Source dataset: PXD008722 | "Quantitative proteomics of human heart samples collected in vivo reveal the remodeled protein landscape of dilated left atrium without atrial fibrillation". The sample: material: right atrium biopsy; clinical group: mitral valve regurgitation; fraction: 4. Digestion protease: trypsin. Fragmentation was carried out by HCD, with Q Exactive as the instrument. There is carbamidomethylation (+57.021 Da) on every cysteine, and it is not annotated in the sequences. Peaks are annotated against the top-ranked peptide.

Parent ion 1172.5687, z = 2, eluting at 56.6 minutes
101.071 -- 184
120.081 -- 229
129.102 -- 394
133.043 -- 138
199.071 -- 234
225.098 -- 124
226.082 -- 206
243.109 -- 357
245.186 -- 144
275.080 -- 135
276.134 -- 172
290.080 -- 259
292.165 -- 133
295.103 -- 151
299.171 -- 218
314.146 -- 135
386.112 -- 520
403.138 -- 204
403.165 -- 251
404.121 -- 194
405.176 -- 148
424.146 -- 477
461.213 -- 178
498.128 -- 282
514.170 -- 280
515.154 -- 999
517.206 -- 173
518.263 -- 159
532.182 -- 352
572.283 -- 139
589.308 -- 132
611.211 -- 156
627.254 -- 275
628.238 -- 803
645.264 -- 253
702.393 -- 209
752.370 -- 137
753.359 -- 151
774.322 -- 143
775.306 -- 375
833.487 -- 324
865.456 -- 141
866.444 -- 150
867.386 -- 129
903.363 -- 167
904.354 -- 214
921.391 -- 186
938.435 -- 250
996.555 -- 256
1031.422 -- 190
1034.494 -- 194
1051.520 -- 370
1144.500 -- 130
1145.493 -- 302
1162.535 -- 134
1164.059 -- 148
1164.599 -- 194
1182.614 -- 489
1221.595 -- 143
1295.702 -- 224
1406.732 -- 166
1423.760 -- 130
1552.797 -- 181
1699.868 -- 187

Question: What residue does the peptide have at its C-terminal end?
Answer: L/I, that is, leucine or isoleucine.

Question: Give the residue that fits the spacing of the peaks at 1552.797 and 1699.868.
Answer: The interval measures 147.071 and matches phenylalanine (F), residue mass 147.068.

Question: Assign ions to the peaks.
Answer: 101.071 [a1+], 120.081 [Imm-F], 133.043 [Imm-C(cam)], 225.098 [b2-H2O+], 226.082 [b2-NH3+], 243.109 [b2+], 245.186 [y2+], 275.080 [int. NC], 276.134 [int. FQ], 290.080 [int. CE], 292.165 [int. YK], 299.171 [int. QLG], 314.146 [int. QNA], 386.112 [b3-NH3+], 403.138 [b3+], 403.165 [int. CEL], 404.121 [int. NCE], 405.176 [int. FEQ], 461.213 [int. FQNA], 514.170 [b4-H2O+], 515.154 [b4-NH3+], 517.206 [int. NCEL], 518.263 [int. LFEQ], 532.182 [b4+], 627.254 [b5-H2O+], 628.238 [b5-NH3+], 645.264 [b5+], 774.322 [b6-H2O+], 775.306 [b6-NH3+], 833.487 [y7+], 903.363 [b7-H2O+], 904.354 [b7-NH3+], 996.555 [y8+], 1031.422 [b8-H2O+], 1051.520 [y17++], 1144.500 [b9-H2O+], 1145.493 [b9-NH3+], 1164.059 [p-NH3++], 1164.599 [y10-H2O+], 1182.614 [y10+], 1295.702 [y11+], 1406.732 [y12-NH3+], 1423.760 [y12+], 1552.797 [y13+], 1699.868 [y14+]

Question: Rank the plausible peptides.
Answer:
1) QNCELFEQLGEYKFQNALL (prob. 0.99)

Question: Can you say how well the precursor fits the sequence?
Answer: The theoretical value, m/z 1172.5675, yields a relative error of +1.0 ppm.

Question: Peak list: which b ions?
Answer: b2, b3, b4 and b5.

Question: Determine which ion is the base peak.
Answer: m/z 515.154: b4-NH3+, the first 4 residues (QNCE), charge 1+ after loss of ammonia.

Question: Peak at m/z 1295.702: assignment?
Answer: The m/z 1295.702 peak is y11+, meaning the last 11 residues (LGEYKFQNALL), charge 1+.